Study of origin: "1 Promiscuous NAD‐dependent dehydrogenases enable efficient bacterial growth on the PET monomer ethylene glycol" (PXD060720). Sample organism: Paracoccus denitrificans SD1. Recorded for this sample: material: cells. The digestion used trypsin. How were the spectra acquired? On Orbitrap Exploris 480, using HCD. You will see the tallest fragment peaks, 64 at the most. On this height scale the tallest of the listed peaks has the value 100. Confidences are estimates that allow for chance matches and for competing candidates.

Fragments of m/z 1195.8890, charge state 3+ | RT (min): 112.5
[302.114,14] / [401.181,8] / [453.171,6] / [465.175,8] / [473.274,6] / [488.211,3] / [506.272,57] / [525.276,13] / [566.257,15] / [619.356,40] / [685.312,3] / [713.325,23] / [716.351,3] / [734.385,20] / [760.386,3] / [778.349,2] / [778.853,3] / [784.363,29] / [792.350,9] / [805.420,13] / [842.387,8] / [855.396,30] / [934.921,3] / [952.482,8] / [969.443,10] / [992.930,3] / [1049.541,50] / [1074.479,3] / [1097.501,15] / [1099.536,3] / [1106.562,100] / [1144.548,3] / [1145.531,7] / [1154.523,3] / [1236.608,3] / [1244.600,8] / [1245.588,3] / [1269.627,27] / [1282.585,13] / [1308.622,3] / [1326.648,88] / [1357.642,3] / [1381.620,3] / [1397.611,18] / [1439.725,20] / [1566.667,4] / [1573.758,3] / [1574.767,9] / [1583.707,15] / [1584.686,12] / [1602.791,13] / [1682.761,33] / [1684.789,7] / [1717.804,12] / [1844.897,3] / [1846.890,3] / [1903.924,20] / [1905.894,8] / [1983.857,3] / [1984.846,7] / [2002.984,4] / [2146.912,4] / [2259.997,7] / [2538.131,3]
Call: HAEDLFAANQGQDWVWDYLGYGPFADLPAYR
Conf.: 99%
Mods: none
Calculated mass: 3584.6426 Da
Precursor mass error: +0.7 ppm
Matched intensity: 86%
Bonds covered: 24 of 30
Taxon: Paracoccus denitrificans
Neutral mass: 3584.645 Da
Stretches of unproven order: H1-D4, P28-R31
Assignments:
int. DW	302.114
int. DWV	401.181
b4	453.171
int. WDY	465.175
y4	506.272
y9++	525.276
b5	566.257
y5	619.356
b6	713.325
y6	734.385
b7	784.363
b14++	792.350
y7	805.420
b8	855.396
b16++	934.921
y8	952.482
b9	969.443
y9	1049.541
b10	1097.501
y10	1106.562
b11	1154.523
y11	1269.627
b12	1282.585
y12-H2O	1308.622
y12	1326.648
b13	1397.611
y13	1439.725
b14-NH3	1566.667
b14	1583.707
y14	1602.791
b15	1682.761
y15	1717.804
y16	1903.924
b17	1983.857
y17	2002.984
b18	2146.912
b19	2259.997